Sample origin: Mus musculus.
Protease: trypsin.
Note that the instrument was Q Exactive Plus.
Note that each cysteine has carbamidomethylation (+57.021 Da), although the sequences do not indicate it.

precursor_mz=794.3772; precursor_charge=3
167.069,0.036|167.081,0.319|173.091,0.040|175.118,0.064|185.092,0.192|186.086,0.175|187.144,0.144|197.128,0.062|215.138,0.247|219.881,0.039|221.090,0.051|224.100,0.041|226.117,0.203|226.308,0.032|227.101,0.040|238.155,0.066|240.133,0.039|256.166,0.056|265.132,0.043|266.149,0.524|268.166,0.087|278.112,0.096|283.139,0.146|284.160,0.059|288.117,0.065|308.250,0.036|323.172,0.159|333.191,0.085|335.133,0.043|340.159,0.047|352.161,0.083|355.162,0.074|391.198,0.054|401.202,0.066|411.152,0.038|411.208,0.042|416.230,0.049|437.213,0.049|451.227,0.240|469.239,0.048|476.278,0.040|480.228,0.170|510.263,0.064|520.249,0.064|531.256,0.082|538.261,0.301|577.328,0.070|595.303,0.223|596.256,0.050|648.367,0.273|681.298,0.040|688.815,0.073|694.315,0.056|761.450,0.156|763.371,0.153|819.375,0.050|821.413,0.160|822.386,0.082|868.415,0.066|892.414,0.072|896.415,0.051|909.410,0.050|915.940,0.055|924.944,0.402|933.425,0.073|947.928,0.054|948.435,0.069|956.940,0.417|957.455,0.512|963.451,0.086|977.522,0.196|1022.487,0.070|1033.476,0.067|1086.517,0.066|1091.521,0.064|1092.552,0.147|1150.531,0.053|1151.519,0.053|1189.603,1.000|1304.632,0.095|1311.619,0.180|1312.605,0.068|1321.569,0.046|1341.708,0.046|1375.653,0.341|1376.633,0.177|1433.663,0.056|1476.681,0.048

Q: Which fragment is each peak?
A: b2 = 186.086, b3-H2O = 265.132, int. PSV-H2O = 266.149, b3 = 283.139, int. PSV = 284.160, int. PPQ = 323.172, y2 = 333.191, int. PQN = 340.159, b4-H2O = 352.161, int. PQE = 355.162, y3-CH4SO = 416.230, int. PPQN = 437.213, b5-H2O = 451.227, b5 = 469.239, y3 = 480.228, y4-CH4SO = 531.256, int. PPQNT = 538.261, y5 = 694.315, y6 = 822.386, y16-CH4SO²⁺ = 924.944, y7-NH3 = 933.425, y16-H2O²⁺ = 947.928, y16-NH3²⁺ = 948.435, y16²⁺ = 956.940, b11-NH3 = 1086.517, y9 = 1150.531, y11 = 1375.653, y12 = 1476.681

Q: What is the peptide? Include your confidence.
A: NAPSVPPQNTPQEAQQVDM(+15.99)WK
Certainty: very strong

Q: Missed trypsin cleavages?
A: Missed cleavages: none.

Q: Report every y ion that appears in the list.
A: y2, y3, y5, y6, y9, y11, y12 and y16.

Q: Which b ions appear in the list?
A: b2, b3 and b5.